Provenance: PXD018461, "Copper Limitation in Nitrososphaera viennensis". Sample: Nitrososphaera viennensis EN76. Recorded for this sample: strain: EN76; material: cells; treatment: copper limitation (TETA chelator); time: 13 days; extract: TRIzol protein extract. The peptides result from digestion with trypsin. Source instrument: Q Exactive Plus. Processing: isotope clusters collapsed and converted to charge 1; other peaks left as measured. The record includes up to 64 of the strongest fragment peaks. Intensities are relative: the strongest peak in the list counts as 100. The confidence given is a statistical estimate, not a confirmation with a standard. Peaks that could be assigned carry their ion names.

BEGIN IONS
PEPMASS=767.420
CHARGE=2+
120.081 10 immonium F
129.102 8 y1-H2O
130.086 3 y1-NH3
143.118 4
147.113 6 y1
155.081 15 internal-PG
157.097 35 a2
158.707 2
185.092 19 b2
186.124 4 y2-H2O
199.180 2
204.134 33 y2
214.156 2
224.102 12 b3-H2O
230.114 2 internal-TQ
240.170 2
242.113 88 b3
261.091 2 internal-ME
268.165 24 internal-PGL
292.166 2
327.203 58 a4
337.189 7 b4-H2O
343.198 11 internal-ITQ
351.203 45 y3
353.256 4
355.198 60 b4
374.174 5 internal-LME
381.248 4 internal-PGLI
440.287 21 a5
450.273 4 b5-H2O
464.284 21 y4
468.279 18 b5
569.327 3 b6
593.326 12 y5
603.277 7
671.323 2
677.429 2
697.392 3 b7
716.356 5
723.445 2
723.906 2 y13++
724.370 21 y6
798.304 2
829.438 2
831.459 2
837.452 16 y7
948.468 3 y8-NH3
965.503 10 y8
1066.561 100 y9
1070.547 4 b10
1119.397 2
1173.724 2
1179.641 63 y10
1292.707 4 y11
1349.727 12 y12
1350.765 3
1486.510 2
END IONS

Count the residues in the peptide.
Length: 14 residues.

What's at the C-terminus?
Lysine, written K.

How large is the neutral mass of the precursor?
1532.825 Da, from (m/z − 1.00728) × 2.

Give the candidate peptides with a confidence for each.
  SPGLITQLMEIFGK (99%)